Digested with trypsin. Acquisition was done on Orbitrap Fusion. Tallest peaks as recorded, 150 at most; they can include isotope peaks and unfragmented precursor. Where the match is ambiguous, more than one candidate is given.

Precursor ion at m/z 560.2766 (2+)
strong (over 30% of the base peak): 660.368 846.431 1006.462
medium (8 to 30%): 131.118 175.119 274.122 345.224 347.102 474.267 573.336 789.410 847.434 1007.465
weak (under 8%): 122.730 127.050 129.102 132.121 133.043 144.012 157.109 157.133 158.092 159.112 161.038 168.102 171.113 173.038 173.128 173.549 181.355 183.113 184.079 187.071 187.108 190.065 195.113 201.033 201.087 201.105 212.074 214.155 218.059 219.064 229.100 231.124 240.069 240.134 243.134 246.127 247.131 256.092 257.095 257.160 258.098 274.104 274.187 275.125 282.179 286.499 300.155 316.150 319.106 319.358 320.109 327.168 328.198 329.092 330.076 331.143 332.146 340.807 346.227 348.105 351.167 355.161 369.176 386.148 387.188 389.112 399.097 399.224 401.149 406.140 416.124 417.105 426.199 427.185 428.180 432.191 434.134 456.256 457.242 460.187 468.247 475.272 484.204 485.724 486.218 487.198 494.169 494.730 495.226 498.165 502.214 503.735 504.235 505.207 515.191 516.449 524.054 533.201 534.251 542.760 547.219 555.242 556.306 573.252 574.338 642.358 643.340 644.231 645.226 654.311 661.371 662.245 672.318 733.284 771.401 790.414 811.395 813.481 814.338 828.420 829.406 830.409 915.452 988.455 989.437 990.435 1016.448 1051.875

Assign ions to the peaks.
* 133.043 = Imm-C(cam)
* 157.109 = y1-H2O
* 158.092 = y1-NH3
* 159.112 = int. SV-CO
* 171.113 = int. AV
* 175.119 = y1
* 187.071 = int. GE
* 187.108 = int. SV
* 190.065 = int. C[Carbamidomethyl]G-CO
* 201.087 = int. EA
* 218.059 = int. C[Carbamidomethyl]G
* 219.064 = int. C[Carbamidomethyl]G 13C
* 246.127 = a2
* 247.131 = a2 13C
* 256.092 = int. GES-H2O
* 257.160 = y2-NH3
* 274.104 = int. GES
* 274.122 = b2
* 274.187 = y2
* 275.125 = b2 13C
* 300.155 = int. VEA
* 316.150 = int. ESV
* 328.198 = y3-NH3
* 329.092 = int. C[Carbamidomethyl]GE-H2O
* 331.143 = b3
* 332.146 = b3 13C
* 345.224 = y3
* 346.227 = y3 13C
* 347.102 = int. C[Carbamidomethyl]GE
* 348.105 = int. C[Carbamidomethyl]GE 13C
* 387.188 = int. SVEA
* 399.224 = int. VEAV
* 432.191 = a4
* 434.134 = int. C[Carbamidomethyl]GES
* 456.256 = y4-H2O
* 457.242 = y4-NH3
* 460.187 = b4
* 474.267 = y4
* 475.272 = y4 13C
* 494.730 = y9-H2O++
* 503.735 = y9++
* 504.235 = y9++ 13C
* 547.219 = b5
* 556.306 = y5-NH3
* 573.336 = y5
* 574.338 = y5 13C
* 642.358 = y6-H2O
* 643.340 = y6-NH3
* 660.368 = y6
* 661.371 = y6 13C
* 771.401 = y7-H2O
* 789.410 = y7
* 790.414 = y7 13C
* 828.420 = y8-H2O
* 829.406 = y8-NH3
* 830.409 = y8-NH3 13C
* 846.431 = y8
* 847.434 = y8 13C
* 988.455 = y9-H2O
* 989.437 = y9-NH3
* 990.435 = y9-NH3 13C
* 1006.462 = y9
* 1007.465 = y9 13C

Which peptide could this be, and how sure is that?
IC[Carbamidomethyl]GESVEAVR (99%)